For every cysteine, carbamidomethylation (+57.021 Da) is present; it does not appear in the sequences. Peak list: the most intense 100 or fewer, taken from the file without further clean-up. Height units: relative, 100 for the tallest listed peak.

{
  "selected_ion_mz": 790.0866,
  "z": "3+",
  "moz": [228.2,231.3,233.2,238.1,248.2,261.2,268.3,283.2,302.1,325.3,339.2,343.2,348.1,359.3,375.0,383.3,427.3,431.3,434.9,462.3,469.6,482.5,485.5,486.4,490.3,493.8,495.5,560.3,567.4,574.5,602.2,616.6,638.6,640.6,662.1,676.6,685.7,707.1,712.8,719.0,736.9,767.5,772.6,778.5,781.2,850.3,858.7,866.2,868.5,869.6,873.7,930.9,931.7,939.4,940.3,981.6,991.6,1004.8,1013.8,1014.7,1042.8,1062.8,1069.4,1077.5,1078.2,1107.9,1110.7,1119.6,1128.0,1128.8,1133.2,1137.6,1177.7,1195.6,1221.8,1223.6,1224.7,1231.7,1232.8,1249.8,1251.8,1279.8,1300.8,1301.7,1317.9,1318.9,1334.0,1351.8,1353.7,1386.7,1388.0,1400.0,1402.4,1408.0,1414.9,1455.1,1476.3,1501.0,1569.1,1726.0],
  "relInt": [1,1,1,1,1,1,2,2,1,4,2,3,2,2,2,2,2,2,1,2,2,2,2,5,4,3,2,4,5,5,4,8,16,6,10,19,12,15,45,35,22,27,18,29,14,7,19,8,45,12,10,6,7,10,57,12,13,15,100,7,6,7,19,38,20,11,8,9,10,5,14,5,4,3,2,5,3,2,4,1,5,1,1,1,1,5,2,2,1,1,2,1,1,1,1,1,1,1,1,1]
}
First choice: LTQFYQDQINK[Label:13C(6)15N(2)]LTEANNALK[Label:13C(6)15N(2)]
Probability: 0.99
Runners-up: none
Modifications: a heavy SILAC label on K11 and a heavy SILAC label on K20
Formula: C92[13C]12H166N24[15N]4O34
Calculated monoisotopic mass: 2367.2405 Da
Precursor error: -1.1 ppm
Matched intensity: 60%
Cleavages seen: 15 of 19
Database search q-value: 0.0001
Taxon: Staphylococcus aureus
Neutral mass: 2367.238 Da
Peaks accounted for:
* 1013.8 = y17^2+
* 940.3 = y16^2+
* 868.5 = y8
* 712.8 = y18-H2O^3+
* 1077.5 = y18^2+
* 719.0 = y18^3+
* 767.5 = y7
* 736.9 = y13^2+
* 858.7 = y15^2+
* 638.6 = y6
* 1004.8 = y17-H2O^2+
* 781.2 = b6
* 685.7 = b11-H2O^2+
* 869.6 = y8 isotope
* 981.6 = y9
* 1107.9 = b19^2+
* 1128.0 = y19^2+
* 866.2 = b14^2+
* 616.6 = y11^2+
* 567.4 = y5
* 1137.6 = b9
* 1251.8 = b10
* 325.3 = b3-H2O
* 490.3 = b4
* 343.2 = b3
* 1231.7 = y11

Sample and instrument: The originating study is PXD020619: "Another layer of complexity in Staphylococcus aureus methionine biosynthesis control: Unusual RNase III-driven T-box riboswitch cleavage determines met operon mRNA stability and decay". This one is from Staphylococcus aureus subsp. aureus str. Newman. Sample conditions: strain: Newman; material: cells; medium: chemically defined medium without methionine; treatment: methionine addition after methionine deprivation; dose: 10 mM methionine. The digestion used trypsin. Low-resolution MS/MS; allow 0.5 m/z on fragment masses.